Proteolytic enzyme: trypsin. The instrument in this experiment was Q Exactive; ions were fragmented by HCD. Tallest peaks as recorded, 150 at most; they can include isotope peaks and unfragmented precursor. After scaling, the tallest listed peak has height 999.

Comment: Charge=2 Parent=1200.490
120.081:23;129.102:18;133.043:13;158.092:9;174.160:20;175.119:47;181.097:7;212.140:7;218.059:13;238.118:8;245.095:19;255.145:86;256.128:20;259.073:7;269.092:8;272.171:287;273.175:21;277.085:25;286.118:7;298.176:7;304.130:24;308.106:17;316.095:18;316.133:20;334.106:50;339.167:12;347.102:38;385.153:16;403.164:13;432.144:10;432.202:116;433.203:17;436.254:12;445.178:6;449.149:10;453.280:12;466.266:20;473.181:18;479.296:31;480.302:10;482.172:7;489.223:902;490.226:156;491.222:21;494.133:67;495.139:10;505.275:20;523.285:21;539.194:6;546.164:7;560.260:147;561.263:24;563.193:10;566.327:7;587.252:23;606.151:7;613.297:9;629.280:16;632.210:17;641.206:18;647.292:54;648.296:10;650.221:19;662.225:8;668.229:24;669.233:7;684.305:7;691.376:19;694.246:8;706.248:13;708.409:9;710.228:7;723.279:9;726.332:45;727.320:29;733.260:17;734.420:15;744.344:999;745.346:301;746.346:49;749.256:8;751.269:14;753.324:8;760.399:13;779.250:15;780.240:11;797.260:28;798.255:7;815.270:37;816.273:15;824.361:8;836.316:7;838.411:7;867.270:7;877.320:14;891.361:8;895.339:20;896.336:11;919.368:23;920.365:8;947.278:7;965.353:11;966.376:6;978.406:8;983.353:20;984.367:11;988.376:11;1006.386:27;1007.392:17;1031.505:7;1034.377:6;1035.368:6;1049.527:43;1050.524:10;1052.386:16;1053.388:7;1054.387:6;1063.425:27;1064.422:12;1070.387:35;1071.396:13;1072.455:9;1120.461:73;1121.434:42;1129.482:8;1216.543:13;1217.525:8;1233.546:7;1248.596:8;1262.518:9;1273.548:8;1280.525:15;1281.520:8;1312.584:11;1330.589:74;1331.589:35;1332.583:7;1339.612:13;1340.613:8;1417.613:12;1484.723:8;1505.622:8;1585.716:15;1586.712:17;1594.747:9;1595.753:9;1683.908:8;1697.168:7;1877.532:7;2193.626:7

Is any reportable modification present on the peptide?
Yes. Reportable: carbamidomethylation on C4, oxidation on M7, trioxidation on C16 and carbamidomethylation on C21.

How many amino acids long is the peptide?
23 residues long.

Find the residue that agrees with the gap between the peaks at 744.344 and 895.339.
The gap comes to 150.995. The residue that fits is cysteine (C) with trioxidation, residue mass 150.994.

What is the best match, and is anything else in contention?
SSFC(cam)GEM(ox)PASPLGPAC(triox)PSAGC(cam)PR - fairly confident

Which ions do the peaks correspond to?
  120.081 imm. F
  133.043 imm. C(cam)
  158.092 y1-NH3
  175.119 y1
  218.059 int(C(cam)G)
  238.118 int(PAS-H2O)
  245.095 int(M(ox)P)
  255.145 y2-NH3
  256.128 int(PAS)
  259.073 int(EM(ox)-H2O)
  272.171 y2
  273.175 y2 M+1
  277.085 int(EM(ox))
  298.176 int(SPL)
  304.130 b3-H2O
  308.106 int(FC(cam))
  316.095 int(GEM(ox)-H2O)
  316.133 int(M(ox)PA)
  334.106 int(GEM(ox))
  347.102 int(C(cam)GE)
  403.164 int(M(ox)PAS)
  432.202 y3
  433.203 y3 M+1
  436.254 int(PLGPA)
  445.178 int(EM(ox)PA)
  466.266 int(PASPL)
  473.181 int(PSAGC(cam))
  482.172 b4
  489.223 y4
  490.226 y4 M+1
  494.133 int(C(cam)GEM(ox))
  495.139 int(C(cam)GEM(ox)) M+1
  523.285 int(PASPLG)
  539.194 b5
  560.260 y5
  561.263 y5 M+1
  587.252 int(PLGPAC(triox))
  629.280 y6-H2O
  647.292 y6
  648.296 y6 M+1
  650.221 b6-H2O
  668.229 b6
  669.233 b6 M+1
  726.332 y7-H2O
  727.320 y7-NH3
  744.344 y7
  745.346 y7 M+1
  746.346 y7 M+2
  751.269 b7-CH4SO
  797.260 b7-H2O
  815.270 b7
  816.273 b7 M+1
  877.320 y8-H2O
  895.339 y8
  896.336 y8 M+1
  965.353 b9-H2O
  966.376 y9
  983.353 b9
  1006.386 b10-CH4SO
  1007.392 b10-CH4SO M+1
  1052.386 b10-H2O
  1053.388 b10-H2O M+1
  1054.387 b10-H2O M+2
  1063.425 y10
  1064.422 y10 M+1
  1070.387 b10
  1071.396 b10 M+1
  1120.461 y11
  1233.546 y12
  1262.518 b12-H2O
  1273.548 b13-CH4SO
  1280.525 b12
  1281.520 b12 M+1
  1312.584 y13-H2O
  1330.589 y13
  1331.589 y13 M+1
  1332.583 y13 M+2
  1417.613 y14
  1505.622 b15
  1585.716 y16
  1586.712 y16 M+1